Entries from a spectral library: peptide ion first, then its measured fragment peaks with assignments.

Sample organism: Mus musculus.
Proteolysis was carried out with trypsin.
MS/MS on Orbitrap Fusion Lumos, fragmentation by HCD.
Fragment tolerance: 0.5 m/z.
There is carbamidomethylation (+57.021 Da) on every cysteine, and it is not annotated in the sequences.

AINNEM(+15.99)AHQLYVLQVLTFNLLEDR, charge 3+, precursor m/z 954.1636
- (147.06;716)
- (149.15;210)
- (175.12;279) (y1)
- (183.06;270)
- (185.12;298) (b2)
- (187.11;245)
- (203.06;231)
- (228.06;181)
- (242.11;299)
- (245.14;209)
- (277.17;210)
- (328.04;221)
- (341.29;260)
- (419.10;190) (y3)
- (456.09;216)
- (511.13;182)
- (513.20;213) (b9++)
- (533.30;199)
- (570.32;280)
- (575.19;251)
- (642.68;230)
- (643.27;370)
- (644.06;280)
- (645.21;249)
- (651.29;460) (b11++)
- (651.75;407)
- (656.60;204)
- (665.17;256)
- (674.66;258)
- (692.27;403)
- (700.71;542) (b12++)
- (701.31;344)
- (701.75;212)
- (711.27;217)
- (738.08;287)
- (745.20;217)
- (758.31;351)
- (759.33;497) (y6)
- (760.39;236) (y6 iso1)
- (770.09;181)
- (772.21;204)
- (783.43;223)
- (821.26;316) (b14++)
- (821.89;190)
- (830.03;303)
- (834.94;207)
- (846.28;264)
- (848.07;297)
- (850.25;180)
- (853.09;285)
- (854.83;330) (y21+++)
- (858.17;194)
- (867.30;225)
- (870.63;240)
- (871.56;425)
- (899.82;364)
- (906.37;733) (y7)
- (907.42;189) (y7 iso1)
- (909.15;249)
- (909.49;236)
- (914.33;200)
- (932.69;210)
- (935.35;185)
- (936.32;352)
- (944.90;233)
- (945.83;196)
- (948.26;218) (parent-H2O+++)
- (1007.45;737) (y8)
- (1008.44;373) (y8 iso1)
- (1025.82;237)
- (1037.48;200)
- (1040.47;292)
- (1054.59;347)
- (1056.38;297)
- (1067.39;185)
- (1100.65;209)
- (1111.57;278)
- (1120.48;1000) (y9)
- (1121.47;588) (y9 iso1)
- (1122.58;430)
- (1132.03;204)
- (1146.05;220)
- (1165.45;219)
- (1180.53;227)
- (1209.57;321)
- (1219.58;890) (y10)
- (1220.73;489) (y10 iso1)
- (1221.58;189)
- (1287.76;227)
- (1297.48;201)
- (1302.54;231)
- (1338.87;239) (y22++)
- (1347.49;250)
- (1348.53;249)
- (1398.69;200)
- (1400.82;270)
- (1401.48;300)
- (1460.75;209) (y12)
- (1577.62;213)
- (1642.75;197)
Confidence in the match: firm

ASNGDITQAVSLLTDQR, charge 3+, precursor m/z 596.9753
- (147.11;133)
- (159.09;94) (b2)
- (173.18;97)
- (175.03;84) (y1)
- (185.14;54)
- (187.09;81)
- (199.12;89)
- (200.15;76)
- (201.14;116)
- (212.07;86)
- (230.10;62)
- (233.19;54)
- (258.04;119)
- (287.01;75)
- (303.16;439) (y2)
- (304.24;62)
- (316.63;66) (y5++)
- (321.10;76)
- (321.55;53)
- (356.03;54)
- (357.03;119)
- (358.04;102)
- (359.09;124)
- (373.18;61) (y6++)
- (385.17;124) (b8-H2O++)
- (400.17;60) (y3-H2O)
- (407.74;60)
- (418.09;168) (y3)
- (429.73;163) (b9++)
- (433.04;54)
- (469.18;70)
- (479.13;71) (b10++)
- (487.24;126)
- (493.22;63)
- (513.40;86)
- (513.81;95) (b11-H2O++)
- (514.26;93)
- (515.01;58)
- (519.21;744) (y4)
- (520.29;189) (y4 iso1)
- (521.23;166)
- (521.56;112)
- (522.03;101)
- (522.80;67)
- (523.11;53)
- (534.19;65)
- (541.06;67)
- (552.83;74)
- (558.22;136) (b6)
- (568.17;64)
- (570.18;79)
- (572.58;57)
- (575.13;71)
- (579.15;176) (b12++)
- (580.29;65)
- (581.03;63)
- (588.21;123)
- (603.43;75)
- (614.28;59) (y5-H2O)
- (615.21;58)
- (632.25;788) (y5)
- (633.25;236) (y5 iso1)
- (636.73;58)
- (640.32;54)
- (641.19;103) (b7-H2O)
- (652.74;152)
- (653.24;167)
- (653.66;55)
- (703.26;59)
- (745.33;288) (y6)
- (746.26;118) (y6 iso1)
- (769.24;77) (b8-H2O)
- (770.23;80)
- (781.24;181)
- (781.79;182)
- (787.23;221) (b8)
- (788.20;94) (b8 iso1)
- (814.44;65) (y7-H2O)
- (818.37;69)
- (823.21;71)
- (832.35;1000) (y7)
- (833.35;459) (y7 iso1)
- (835.20;69)
- (836.30;63)
- (840.33;226) (b9-H2O)
- (841.30;191)
- (842.23;105)
- (858.34;392) (b9)
- (859.27;226)
- (903.91;66)
- (931.39;164) (y8)
- (932.41;80) (y8 iso1)
- (940.32;65)
- (957.35;57) (b10)
- (1002.55;86) (y9)
- (1003.43;75)
- (1026.40;243) (b11-H2O)
- (1027.41;85) (b11-H2O iso1)
- (1044.40;162) (b11)
- (1045.49;75) (b11 iso1)
Confidence in the match: firm